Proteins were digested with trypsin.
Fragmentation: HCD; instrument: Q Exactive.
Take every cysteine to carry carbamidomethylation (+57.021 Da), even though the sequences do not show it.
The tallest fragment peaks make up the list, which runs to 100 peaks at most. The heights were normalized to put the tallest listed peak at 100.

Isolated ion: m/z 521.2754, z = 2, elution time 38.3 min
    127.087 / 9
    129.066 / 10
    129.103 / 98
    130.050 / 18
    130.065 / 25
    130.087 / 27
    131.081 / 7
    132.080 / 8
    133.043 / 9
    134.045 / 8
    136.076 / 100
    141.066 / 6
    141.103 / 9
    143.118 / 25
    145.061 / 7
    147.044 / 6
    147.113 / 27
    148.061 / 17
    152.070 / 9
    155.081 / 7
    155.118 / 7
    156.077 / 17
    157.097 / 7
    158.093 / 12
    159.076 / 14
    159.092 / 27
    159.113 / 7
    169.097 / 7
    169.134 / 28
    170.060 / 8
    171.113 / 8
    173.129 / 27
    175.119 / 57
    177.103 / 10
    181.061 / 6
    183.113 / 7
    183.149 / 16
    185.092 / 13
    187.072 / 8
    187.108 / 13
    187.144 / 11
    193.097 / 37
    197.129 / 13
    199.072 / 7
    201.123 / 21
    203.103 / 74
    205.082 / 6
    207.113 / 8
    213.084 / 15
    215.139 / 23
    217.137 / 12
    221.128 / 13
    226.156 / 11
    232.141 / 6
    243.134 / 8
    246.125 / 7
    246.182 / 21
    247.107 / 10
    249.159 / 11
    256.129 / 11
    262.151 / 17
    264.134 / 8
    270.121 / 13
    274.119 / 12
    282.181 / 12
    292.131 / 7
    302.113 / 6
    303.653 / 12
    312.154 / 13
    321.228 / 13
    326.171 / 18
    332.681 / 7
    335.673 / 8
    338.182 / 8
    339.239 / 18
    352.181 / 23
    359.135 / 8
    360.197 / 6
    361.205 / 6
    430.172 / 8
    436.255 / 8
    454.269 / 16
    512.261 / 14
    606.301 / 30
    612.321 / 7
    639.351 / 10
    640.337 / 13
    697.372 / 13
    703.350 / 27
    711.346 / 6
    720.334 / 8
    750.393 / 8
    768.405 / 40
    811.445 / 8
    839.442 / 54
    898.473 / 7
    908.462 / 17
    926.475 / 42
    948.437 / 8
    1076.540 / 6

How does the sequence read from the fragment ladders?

The neutral mass calculated from the precursor m/z 521.2754 and charge 2+ is 1040.536 Da.

From the N-terminus, the b series, with one proton (1.007) as its origin:
b2 226.156: +225.149 = a gap that could be K + P
b3 339.239: +113.083 = L/I
b4 454.269: +115.030 = D
b6 697.372: +243.103 = a gap that could be D + K, or D + Q, or E + N, or G + W
b7 768.405: +71.033 = A
b8 839.442: +71.037 = A
b9 926.475: +87.033 = S
Remainder from the last b ion to MH+ minus water: 97.06 = P

These steps get as far as <gap 225.149>LD<gap 243.103>AASP, leaving the gaps open. Read L as L or I.

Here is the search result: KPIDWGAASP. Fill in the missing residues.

- KP: calculated 225.148, observed 225.149
- WG: calculated 243.101, observed 243.103
Calculated mass 1040.529 Da; observed 1040.536 Da.

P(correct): 0.99
Matched peaks:
immonium W: 159.09
y(2)-H2O: 185.09
y(2): 203.10
b(2): 226.16
y(3)-H2O: 256.13
b(3)-H2O: 321.23
int. PID: 326.17
b(3): 339.24
int. DWG: 359.14
int. DWGA: 430.17
b(4)-H2O: 436.26
b(4): 454.27
b(6): 697.37
b(7)-H2O: 750.39
b(7): 768.41
a(8): 811.45
b(8): 839.44
a(9): 898.47
b(9)-H2O: 908.46
b(9): 926.48